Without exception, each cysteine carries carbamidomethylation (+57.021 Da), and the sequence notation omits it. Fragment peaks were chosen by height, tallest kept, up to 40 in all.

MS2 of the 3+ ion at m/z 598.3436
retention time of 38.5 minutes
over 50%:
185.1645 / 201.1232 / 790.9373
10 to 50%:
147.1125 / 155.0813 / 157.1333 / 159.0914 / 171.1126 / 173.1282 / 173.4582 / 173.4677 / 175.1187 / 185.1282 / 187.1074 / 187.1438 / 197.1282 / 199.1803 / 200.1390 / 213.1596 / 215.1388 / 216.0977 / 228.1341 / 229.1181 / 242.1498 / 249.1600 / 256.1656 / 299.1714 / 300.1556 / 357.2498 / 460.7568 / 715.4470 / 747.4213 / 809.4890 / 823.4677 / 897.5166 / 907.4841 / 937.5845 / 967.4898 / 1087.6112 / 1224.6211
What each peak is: [(147.11, "y1 +K"), (357.25, "y3 +PL"), (809.49, "y8"), (937.58, "y9 +K"), (747.42, "y15²⁺"), (790.94, "y16²⁺ +S"), (213.16, "b2 +IV"), (185.16, "a2"), (216.10, "internal SGA"), (299.17, "internal NAL"), (300.16, "internal ADI")]
First choice: IVSGAEADIKPGNALPLK - strong, 90%
Molecular formula: C80H137N21O25 | Bond coverage: 6 of 17 | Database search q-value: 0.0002 | Residues the ladder does not order: I1-V2, G4-I9, P11-L15, P16-L17

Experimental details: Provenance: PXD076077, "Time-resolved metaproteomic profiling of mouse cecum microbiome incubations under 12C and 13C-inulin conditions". enzyme=trypsin. Instrument and fragmentation method: Orbitrap Fusion, HCD.